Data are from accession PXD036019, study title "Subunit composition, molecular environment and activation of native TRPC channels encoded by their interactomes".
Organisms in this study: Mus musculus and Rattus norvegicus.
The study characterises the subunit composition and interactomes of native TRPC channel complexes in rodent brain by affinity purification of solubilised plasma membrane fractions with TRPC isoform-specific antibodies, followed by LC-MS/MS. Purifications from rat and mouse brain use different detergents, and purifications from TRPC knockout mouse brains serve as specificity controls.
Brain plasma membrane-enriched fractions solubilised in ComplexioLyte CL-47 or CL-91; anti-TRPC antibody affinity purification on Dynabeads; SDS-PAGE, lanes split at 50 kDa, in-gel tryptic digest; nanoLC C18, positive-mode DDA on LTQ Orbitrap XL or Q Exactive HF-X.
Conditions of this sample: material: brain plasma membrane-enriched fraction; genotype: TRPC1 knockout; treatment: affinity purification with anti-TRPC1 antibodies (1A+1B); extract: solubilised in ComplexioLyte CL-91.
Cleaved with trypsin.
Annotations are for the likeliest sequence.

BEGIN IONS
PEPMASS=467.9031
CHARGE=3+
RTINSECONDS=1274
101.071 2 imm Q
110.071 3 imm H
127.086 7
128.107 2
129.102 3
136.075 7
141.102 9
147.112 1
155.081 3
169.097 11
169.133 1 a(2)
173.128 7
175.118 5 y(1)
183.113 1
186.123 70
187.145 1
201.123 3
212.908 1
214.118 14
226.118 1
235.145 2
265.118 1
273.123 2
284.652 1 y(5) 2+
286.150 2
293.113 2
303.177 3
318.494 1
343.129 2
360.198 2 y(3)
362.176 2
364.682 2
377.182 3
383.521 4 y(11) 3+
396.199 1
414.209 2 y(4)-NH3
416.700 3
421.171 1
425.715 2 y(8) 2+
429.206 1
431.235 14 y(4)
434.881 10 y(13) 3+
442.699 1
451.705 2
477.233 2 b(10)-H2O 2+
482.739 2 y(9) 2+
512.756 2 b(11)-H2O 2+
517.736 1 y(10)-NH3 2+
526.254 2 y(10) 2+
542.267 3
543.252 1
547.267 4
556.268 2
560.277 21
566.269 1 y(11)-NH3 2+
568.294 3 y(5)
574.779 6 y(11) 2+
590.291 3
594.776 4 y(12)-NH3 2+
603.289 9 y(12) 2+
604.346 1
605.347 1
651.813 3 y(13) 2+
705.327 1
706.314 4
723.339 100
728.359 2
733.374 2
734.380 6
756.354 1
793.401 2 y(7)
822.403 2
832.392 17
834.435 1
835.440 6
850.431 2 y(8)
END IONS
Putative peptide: VPGPSNGPQHAQGR
Conf.: 0.98
Also possible: nothing close
Chemical formula: C58H92N22O19; Calculated monoisotopic mass: 1400.6909 Da; Matched intensity: 20%; Bonds covered: 11 of 13; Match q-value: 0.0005
Further peaks fit a co-eluting peptide: NVYEQQR [z=2] - b(2) 214.12, y(2) 303.18, b(3) 377.18, y(4) 560.28, y(5) 723.34, y(6) 822.40